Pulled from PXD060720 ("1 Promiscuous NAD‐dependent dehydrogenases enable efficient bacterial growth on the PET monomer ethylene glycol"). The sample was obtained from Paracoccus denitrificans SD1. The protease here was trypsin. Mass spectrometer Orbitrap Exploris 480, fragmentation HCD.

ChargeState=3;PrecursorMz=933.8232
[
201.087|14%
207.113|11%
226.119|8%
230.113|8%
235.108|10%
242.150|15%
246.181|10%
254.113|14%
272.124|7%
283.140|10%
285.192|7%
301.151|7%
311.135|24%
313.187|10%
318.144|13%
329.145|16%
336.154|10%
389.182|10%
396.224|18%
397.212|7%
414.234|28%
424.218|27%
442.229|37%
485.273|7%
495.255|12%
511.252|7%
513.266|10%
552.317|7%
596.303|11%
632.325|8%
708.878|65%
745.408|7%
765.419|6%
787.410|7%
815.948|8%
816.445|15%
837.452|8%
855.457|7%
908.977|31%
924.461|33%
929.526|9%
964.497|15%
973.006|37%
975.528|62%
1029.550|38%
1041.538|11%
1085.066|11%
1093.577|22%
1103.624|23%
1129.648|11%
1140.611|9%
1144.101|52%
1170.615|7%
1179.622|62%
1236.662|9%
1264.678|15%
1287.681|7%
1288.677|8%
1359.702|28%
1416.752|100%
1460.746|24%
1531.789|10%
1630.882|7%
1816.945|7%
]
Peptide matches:
* EAAGLATQIQGETIPTDKPGTLSMTLR | very high
Elemental formula: C119H203N33O42S; Theoretical neutral mass: 2798.4484 Da; Error: -0.2 ppm; Bonds covered: 14 of 26; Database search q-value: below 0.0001; Source protein: Aldehyde dehydrogenase (Pden_0180, A1AYF2); Species: Paracoccus denitrificans; Precursor neutral mass: 2798.448 Da; Residues whose order the peaks leave open: E1-A2, G11-E12, P15-D17, P19-R27
Fragment ions: 1416.752 -> y13 | 708.878 -> y13(2+) | 975.528 -> y9 | 1179.622 -> y22(2+) | 1144.101 -> y21(2+) | 1029.550 -> y19(2+) | 973.006 -> y18(2+) | 442.229 -> b5 | 908.977 -> y17(2+) | 414.234 -> a5 | 424.218 -> b5-H2O | 311.135 -> b4-H2O | 1103.624 -> y10 | 1093.577 -> y20(2+) | 329.145 -> b4 | 816.445 -> y15(2+) iso1 | 964.497 -> y18-NH3(2+) | 242.150 -> QI internal | 1264.678 -> y24(2+) | 254.113 -> b3-H2O | 201.087 -> b2 | 495.255 -> b6-H2O | 596.303 -> b7-H2O | 1085.066 -> y20-NH3(2+) | 513.266 -> b6 | 313.187 -> AAGL internal | 230.113 -> TQ internal | 815.948 -> y15(2+) | 837.452 -> b9-H2O | 485.273 -> a6 | 272.124 -> b3 | 1170.615 -> y22-H2O(2+) | 552.317 -> y10(2+) | 855.457 -> b9 | 1630.882 -> y15 | 1816.945 -> y17 | 301.151 -> a4 | 765.419 -> y14(2+)